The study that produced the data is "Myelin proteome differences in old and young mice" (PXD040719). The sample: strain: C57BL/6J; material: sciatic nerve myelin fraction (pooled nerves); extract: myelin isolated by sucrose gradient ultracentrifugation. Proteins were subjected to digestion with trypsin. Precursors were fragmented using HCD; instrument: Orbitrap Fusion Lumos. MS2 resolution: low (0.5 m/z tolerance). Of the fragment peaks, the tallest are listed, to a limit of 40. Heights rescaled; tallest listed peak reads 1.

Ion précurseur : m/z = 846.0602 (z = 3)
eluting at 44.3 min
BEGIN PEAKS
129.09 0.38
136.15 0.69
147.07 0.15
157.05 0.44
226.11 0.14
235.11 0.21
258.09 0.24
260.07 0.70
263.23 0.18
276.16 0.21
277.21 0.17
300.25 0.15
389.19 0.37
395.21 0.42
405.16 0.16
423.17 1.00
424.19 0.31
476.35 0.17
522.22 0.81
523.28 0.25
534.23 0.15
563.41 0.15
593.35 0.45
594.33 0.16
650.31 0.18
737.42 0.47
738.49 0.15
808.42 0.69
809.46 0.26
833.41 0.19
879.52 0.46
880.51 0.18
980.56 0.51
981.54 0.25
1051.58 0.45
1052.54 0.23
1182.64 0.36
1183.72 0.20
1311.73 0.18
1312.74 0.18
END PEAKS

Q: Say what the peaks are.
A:
* 129.09 = a1 or y1-H2O
* 136.15 = imm Y
* 147.07 = y1
* 157.05 = b1
* 258.09 = y2-H2O
* 260.07 = b2
* 276.16 = y2
* 389.19 = y3
* 395.21 = a3
* 405.16 = b3-H2O or y8++
* 423.17 = b3
* 424.19 = b3 isotope
* 476.35 = y4
* 522.22 = b4
* 523.28 = b4 isotope
* 563.41 = y5
* 593.35 = b5
* 594.33 = b5 isotope
* 650.31 = y6
* 737.42 = y7
* 738.49 = y7 isotope
* 808.42 = y8
* 809.46 = y8 isotope
* 879.52 = y9
* 880.51 = y9 isotope
* 980.56 = y10
* 981.54 = y10 isotope
* 1051.58 = y11
* 1052.54 = y11 isotope
* 1182.64 = y12
* 1183.72 = y12 isotope
* 1311.73 = y13
* 1312.74 = y13 isotope

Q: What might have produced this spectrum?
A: [Carbamyl]-LCYVALDFEQEMATAASSSSLEK
P(correct): 0.90

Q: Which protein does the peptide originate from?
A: Actin, cytoplasmic 2 (Actg1, P63260), residues 216 to 238 (not unique: other genes encoding it, 1).

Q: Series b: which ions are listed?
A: b1, b2, b3, b4 and b5.

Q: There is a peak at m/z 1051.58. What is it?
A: For m/z 1051.58, the assignment is y11: the last 11 residues (ATAASSSSLEK), charge 1+.

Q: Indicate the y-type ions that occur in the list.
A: y1, y2, y3, y4, y5, y6, y7, y8, y9, y10, y11, y12 and y13.